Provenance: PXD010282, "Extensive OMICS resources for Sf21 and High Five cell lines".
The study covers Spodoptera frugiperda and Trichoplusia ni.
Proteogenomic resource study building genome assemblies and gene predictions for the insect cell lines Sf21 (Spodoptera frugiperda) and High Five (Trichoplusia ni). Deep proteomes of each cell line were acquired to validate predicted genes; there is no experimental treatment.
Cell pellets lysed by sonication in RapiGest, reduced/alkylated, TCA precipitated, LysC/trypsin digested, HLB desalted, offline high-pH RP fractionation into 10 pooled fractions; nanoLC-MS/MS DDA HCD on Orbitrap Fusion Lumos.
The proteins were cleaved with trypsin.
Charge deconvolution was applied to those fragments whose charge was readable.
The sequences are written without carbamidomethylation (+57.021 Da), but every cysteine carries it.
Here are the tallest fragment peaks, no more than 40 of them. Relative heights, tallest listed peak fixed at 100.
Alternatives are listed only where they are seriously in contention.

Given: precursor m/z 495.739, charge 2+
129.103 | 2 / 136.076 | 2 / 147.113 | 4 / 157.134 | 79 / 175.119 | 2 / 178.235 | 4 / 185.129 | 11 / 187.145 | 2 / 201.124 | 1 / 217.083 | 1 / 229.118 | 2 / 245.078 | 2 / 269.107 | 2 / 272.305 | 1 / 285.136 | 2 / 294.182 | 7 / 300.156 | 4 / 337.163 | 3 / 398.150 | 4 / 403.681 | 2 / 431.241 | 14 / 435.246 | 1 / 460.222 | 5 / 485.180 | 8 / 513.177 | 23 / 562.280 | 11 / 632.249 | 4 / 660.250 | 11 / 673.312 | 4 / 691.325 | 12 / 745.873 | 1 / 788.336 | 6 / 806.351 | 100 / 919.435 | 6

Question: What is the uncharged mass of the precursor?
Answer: From (m/z − 1.00728) × 2 we get 989.463 Da.

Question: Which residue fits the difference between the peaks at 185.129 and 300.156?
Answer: With a residue mass of 115.027, aspartate (D) matches the gap of 115.027.

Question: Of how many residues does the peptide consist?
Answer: The peptide is 8 residues long.

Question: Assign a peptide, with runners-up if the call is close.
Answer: AIDEMHFK - 99%

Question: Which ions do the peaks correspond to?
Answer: 147.113 is y1+ +K, 294.182 is y2+ +F, 431.241 is y3+ +H, 562.280 is y4+ +M, 691.325 is y5+ +E, 806.351 is y6+ +D, 403.681 is y6++, 919.435 is y7+ +I, 460.222 is y7++, 185.129 is b2+ +AI, 300.156 is b3+ +D, 129.103 is y1-H2O+, 673.312 is y5-H2O+, 337.163 is y5-H2O++, 788.336 is y6-H2O+, 157.134 is a2+, 201.124 is int. ID-CO, 217.083 is int. DE-CO, 229.118 is int. ID, 245.078 is int. DE, 269.107 is int. MH, 285.136 is int. HF, 398.150 is int. EMH, 513.177 is int. DEMH

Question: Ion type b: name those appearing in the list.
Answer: b2 and b3.